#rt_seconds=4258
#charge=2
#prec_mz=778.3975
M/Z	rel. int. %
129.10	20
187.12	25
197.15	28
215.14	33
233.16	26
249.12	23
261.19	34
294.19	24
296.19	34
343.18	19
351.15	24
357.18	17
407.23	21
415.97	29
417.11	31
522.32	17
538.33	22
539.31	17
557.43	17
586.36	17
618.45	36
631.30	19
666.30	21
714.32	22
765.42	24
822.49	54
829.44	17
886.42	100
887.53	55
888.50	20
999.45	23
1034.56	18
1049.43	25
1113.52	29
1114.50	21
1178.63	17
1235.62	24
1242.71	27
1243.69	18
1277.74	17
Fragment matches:
294.19,y2 +M(+15.99)K
407.23,y3 +L
538.33,y4 +M
666.30,y5 +Q
829.44,y6 +Y
886.42,y7 +G
999.45,y8 +I
1113.52,y9 +N
1242.71,y10 +E
215.14,b2 +LT
129.10,y1-H2O
197.15,b2-H2O
296.19,b3-H2O
187.12,a2
557.43,b5 or y9 2+
887.53,y7 iso1
1114.50,y9 iso1
1243.69,y10 iso1
Proposed sequence: LTVENIGYQMLM(+15.99)K (0.98)
Elemental formula: C68H114N16O21S2
Backbone bonds with an ion: 10 of 12
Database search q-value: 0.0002
Protein match: SURP and G-patch domain-containing protein 1 (SUGP1, Q8IWZ8)
Position in protein: 560-572
Protein's organism: Homo sapiens
Order not fixed by the main ion series: L1-T2, M12-K13

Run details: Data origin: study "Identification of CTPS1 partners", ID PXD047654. The biological source of the sample is Homo sapiens. The study asks which proteins associate with the CTP synthetase CTPS1. GFP-tagged CTPS1 or GFP alone was stably expressed in CTPS1-knockout HEK293T cells and pulled down with anti-GFP beads for interactor identification by LC-MS/MS, with four independent samples per bait. Sample details: strain: HEK293T; material: cells; extract: GFP-Trap immunoprecipitate, on-bead tryptic digest. Digest: trypsin. The instrument in this experiment was Orbitrap Fusion; ions were fragmented by HCD. MS2 resolution: low (0.5 m/z tolerance).